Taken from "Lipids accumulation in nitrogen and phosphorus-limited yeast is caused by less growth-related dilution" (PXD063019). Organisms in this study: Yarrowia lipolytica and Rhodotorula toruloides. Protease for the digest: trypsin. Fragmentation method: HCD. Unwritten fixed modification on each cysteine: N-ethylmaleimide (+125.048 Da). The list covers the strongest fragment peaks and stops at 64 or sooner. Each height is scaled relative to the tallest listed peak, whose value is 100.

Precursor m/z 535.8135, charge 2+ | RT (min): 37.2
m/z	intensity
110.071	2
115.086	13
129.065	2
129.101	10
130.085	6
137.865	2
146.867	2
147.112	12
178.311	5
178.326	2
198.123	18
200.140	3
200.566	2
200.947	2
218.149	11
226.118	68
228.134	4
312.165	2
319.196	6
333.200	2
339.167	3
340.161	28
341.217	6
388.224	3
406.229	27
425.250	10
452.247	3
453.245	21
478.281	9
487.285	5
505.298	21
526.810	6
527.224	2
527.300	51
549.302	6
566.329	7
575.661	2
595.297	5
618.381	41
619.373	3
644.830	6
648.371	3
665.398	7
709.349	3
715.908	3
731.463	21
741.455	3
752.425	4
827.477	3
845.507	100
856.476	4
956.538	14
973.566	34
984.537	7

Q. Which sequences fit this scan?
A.
* PQNILVSTAK 0.99

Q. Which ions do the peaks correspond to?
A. 129.10 y1-H2O; 130.09 y1-NH3; 147.11 y1; 198.12 a2; 200.14 y2-H2O; 218.15 y2; 226.12 b2; 228.13 int. NI; 312.17 a3; 319.20 y3; 340.16 b3; 341.22 int. NIL; 406.23 y4; 425.25 a4; 453.25 b4; 478.28 y9-H2O²⁺; 487.29 y9²⁺; 505.30 y5; 526.81 p-H2O²⁺; 527.30 p-NH3²⁺; 549.30 b5-NH3; 566.33 b5; 618.38 y6; 648.37 b6-NH3; 665.40 b6; 731.46 y7; 752.43 b7; 845.51 y8; 956.54 y9-NH3; 973.57 y9

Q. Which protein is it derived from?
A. non-specific serine/threonine protein kinase (FGENESH: predicted gene_6.197, A0A0K3CCE8, Rhodotorula toruloides), residues 1094 to 1103; number of other genes with the same peptide: 3.

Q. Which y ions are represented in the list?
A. y1, y2, y3, y4, y5, y6, y7, y8 and y9.